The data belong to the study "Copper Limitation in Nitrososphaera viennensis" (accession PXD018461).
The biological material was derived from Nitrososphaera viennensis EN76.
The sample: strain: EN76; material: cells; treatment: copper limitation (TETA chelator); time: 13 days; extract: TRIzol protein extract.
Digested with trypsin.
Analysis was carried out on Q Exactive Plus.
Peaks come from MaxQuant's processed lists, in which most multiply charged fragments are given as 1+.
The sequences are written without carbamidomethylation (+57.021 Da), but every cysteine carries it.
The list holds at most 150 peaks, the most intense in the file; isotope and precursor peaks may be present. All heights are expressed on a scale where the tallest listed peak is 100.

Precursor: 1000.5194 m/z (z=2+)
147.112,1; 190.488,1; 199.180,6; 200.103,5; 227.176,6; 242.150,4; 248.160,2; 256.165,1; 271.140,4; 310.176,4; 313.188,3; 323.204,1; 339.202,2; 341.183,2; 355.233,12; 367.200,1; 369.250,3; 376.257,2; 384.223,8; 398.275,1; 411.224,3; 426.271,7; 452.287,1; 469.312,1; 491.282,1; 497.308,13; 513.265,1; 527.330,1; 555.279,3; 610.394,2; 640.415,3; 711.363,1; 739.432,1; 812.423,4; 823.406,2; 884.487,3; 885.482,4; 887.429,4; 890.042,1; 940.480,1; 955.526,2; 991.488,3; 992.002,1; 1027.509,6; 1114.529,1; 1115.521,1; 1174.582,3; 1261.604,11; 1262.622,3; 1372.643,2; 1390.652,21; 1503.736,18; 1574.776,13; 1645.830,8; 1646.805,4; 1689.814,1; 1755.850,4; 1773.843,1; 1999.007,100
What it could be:
* IIQAAIESFSQTGYDKTK | 0.99
Mods: none; Precursor mass error: -1.0 ppm; Share of listed intensity explained: 56%; Bond coverage: 15 of 17; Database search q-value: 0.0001; Taxon: Nitrososphaera viennensis; Measured neutral mass: 1999.024 Da; Stretches of unproven order: G13-Y14
Explained peaks:
y1: 147.112
y2: 248.160
y3: 376.257
y4: 491.282
y6: 711.363
y7: 812.423
y8: 940.480
y9: 1027.509
y10: 1174.582
y11: 1261.604
y12: 1390.652
y13: 1503.736
y14: 1574.776
y15: 1645.830
y15 2+: 823.406
y16: 1773.843
y16 2+: 887.429
b2: 227.176
b3: 355.233
b4: 426.271
b5: 497.308
b6: 610.394
b7: 739.432
y12-H2O: 1372.643
y16-H2O: 1755.850
b9-H2O: 955.526
a2: 199.180
a4: 398.275
a5: 469.312
parent-NH3 2+: 992.002
int. QA: 200.103
int. IQ: 242.150
int. AAI: 256.165
int. QAA: 271.140
int. IQA: 313.188
int. IQAA: 384.223